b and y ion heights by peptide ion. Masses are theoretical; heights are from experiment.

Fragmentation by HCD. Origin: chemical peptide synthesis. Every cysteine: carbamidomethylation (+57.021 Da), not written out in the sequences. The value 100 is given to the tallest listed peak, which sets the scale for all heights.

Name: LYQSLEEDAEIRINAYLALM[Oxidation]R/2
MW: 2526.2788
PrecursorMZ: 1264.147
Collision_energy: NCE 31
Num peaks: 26
175.119 21 y1
277.155 4 b2
405.213 4 b3
492.245 4 b4
506.276 4 y4
675.390 21 y11²⁺
739.911 3 y12²⁺
775.430 100 y13²⁺
832.943 13 y14²⁺
863.415 3 b7
873.439 3 b15²⁺
897.464 15 y15²⁺
954.971 3 b16²⁺
967.503 4 y8
978.441 7 b8
1018.528 7 y17²⁺
1047.031 4 b18²⁺
1049.479 3 b9
1062.044 3 y18²⁺
1080.587 4 y9
1178.521 8 b10
1447.706 3 b12
1560.790 3 b13
1674.833 4 b14
1745.870 4 b15
1908.934 3 b16

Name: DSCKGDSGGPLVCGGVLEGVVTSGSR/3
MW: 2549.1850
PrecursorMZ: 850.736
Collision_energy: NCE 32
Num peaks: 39
175.119 6 y1
203.066 2 b2
262.151 2 y2
319.172 10 y3
363.097 4 b3
406.204 18 y4
432.661 4 b9²⁺
481.188 23 b10²⁺
491.192 2 b4
507.252 37 y5
537.730 17 b11²⁺
548.213 3 b5
587.264 9 b12²⁺
606.321 45 y6
663.240 12 b6
667.279 3 b13²⁺
695.790 2 b14²⁺
705.389 14 y7
724.301 10 b15²⁺
750.272 5 b7
762.410 100 y8
807.294 2 b8
830.377 1 b17²⁺
843.946 2 y17²⁺
864.315 32 b9
891.453 85 y9
923.409 3 b19²⁺
1004.537 79 y10
1074.452 27 b11
1103.605 11 y11
1160.627 13 y12
1173.521 25 b12
1217.648 30 y13
1333.551 4 b13
1377.679 40 y14
1447.594 5 b15
1476.748 7 y15
1546.662 4 b16
1589.832 1 y16

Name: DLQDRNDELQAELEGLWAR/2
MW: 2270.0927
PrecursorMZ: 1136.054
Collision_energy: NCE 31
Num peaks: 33
175.119 27 y1
246.156 6 y2
432.235 9 y3
545.319 2 y4
602.341 43 y5
614.284 2 b10²⁺
628.305 7 b5
649.802 5 b11²⁺
731.383 7 y6
742.348 9 b6
844.468 20 y7
857.375 43 b7
863.898 3 b15²⁺
900.455 81 y15²⁺
957.969 4 y16²⁺
973.510 6 y8
986.417 14 b8
1013.479 5 b17²⁺
1021.998 2 y17²⁺
1044.547 11 y9
1078.540 100 y18²⁺
1099.501 6 b9
1172.606 7 y10
1227.560 8 b10
1285.690 16 y11
1298.597 4 b11
1414.733 29 y12
1427.640 11 b12
1529.759 3 y13
1540.724 3 b13
1643.802 9 y14
1669.766 15 b14
1839.872 3 b16

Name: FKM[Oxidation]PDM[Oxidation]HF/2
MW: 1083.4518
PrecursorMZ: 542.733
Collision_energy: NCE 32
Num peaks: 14
166.086 60 y1
276.171 100 b2
303.145 32 y2
405.151 4 y6²⁺
423.206 35 b3
450.181 32 y3
460.194 9 b7²⁺
469.199 35 y7²⁺
565.208 8 y4
635.286 10 b5
662.260 98 y5
782.321 4 b6
809.296 45 y6
937.391 5 y7